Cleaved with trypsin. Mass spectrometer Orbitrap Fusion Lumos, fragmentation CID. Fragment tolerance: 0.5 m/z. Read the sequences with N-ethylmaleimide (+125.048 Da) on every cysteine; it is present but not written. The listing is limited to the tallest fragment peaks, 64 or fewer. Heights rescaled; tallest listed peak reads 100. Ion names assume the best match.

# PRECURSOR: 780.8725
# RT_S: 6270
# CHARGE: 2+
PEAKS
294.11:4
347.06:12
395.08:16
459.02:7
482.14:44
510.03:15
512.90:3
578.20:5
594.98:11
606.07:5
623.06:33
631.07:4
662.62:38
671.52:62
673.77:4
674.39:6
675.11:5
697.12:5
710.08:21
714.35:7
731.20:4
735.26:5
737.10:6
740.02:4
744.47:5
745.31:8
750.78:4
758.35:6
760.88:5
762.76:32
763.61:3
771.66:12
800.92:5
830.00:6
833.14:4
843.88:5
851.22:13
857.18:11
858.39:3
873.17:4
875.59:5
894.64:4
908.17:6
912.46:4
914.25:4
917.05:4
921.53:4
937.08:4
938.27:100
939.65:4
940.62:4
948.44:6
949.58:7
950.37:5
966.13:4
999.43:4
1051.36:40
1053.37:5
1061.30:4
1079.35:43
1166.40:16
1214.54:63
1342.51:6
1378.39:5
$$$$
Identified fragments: 294.11 -> y(2) +FK; 395.08 -> y(3) +T; 482.14 -> y(4) +S; 710.08 -> y(6) +DL; 938.27 -> y(7) +C; 1051.36 -> y(8) +L; 1214.54 -> y(9) +Y; 1342.51 -> y(10) +Q; 671.52 -> y(10)²⁺; 745.31 -> y(11)²⁺ +F; 347.06 -> b(3) +AFQ; 510.03 -> b(4) +Y; 623.06 -> b(5) +L; 851.22 -> b(6) +C; 966.13 -> b(7) +D; 1079.35 -> b(8) +L; 1166.40 -> b(9) +S; 578.20 -> y(5)-NH3; 606.07 -> b(5)-NH3; 833.14 -> b(6)-H2O; 1061.30 -> b(8)-H2O; 771.66 -> p-H2O²⁺
Possible peptides: {"AFQYLCDLSTFK": "very high"}
Modified residues: only the fixed ones | Formula: C73H105N15O21S | Precursor mass error: -1.6 ppm | Intensity explained: 66% | Cleavages seen: 10 of 11 | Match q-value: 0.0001 | Measured neutral mass: 1559.730 Da | Residues whose order the peaks leave open: F11-K12